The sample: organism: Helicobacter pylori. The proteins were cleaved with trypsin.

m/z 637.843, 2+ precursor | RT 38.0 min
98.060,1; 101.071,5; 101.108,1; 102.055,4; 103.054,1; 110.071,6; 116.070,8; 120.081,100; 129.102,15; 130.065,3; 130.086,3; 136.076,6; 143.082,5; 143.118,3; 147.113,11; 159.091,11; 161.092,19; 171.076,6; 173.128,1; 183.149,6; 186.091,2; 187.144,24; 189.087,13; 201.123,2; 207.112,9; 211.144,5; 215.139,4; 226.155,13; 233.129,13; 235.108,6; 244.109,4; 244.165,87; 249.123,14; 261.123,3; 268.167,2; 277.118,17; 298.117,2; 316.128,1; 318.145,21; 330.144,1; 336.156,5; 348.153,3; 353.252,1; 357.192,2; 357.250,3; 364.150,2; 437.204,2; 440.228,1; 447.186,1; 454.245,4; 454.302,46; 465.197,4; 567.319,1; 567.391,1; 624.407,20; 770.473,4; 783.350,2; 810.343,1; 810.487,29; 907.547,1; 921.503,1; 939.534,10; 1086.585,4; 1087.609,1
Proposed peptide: TSFEWGIPLPK
Est. probability: 99%
Next best: none found
Modifications: none; Chemical formula: C62H91N13O16; Monoisotopic mass: 1273.6707 Da; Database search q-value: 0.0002; Protein match: Methionine--tRNA ligase (metG, P56127); Organism: Helicobacter pylori; Observed mass: 1273.671 Da
Peaks accounted for:
m/z 147.11: y1
m/z 244.17: y2
m/z 357.25: y3
m/z 454.30: y4
m/z 567.39: y5
m/z 624.41: y6
m/z 810.49: y7
m/z 939.53: y8
m/z 189.09: b2
m/z 336.16: b3
m/z 465.20: b4
m/z 129.10: y1-H2O
m/z 130.09: y1-NH3
m/z 226.16: y2-H2O
m/z 171.08: b2-H2O
m/z 318.15: b3-H2O
m/z 447.19: b4-H2O
m/z 161.09: a2
m/z 437.20: a4
m/z 183.15: internal IP-CO
m/z 207.11: internal SF-CO
m/z 211.14: internal IP
m/z 235.11: internal SF
m/z 244.11: internal WG
m/z 249.12: internal FE-CO
m/z 268.17: internal GIP
m/z 277.12: internal FE
m/z 298.12: internal EW-H2O
m/z 316.13: internal EW
m/z 357.19: internal WGI
m/z 364.15: internal SFE
m/z 454.25: internal WGIP
m/z 101.11: Imm-K
m/z 102.06: Imm-E
m/z 120.08: Imm-F
m/z 159.09: Imm-W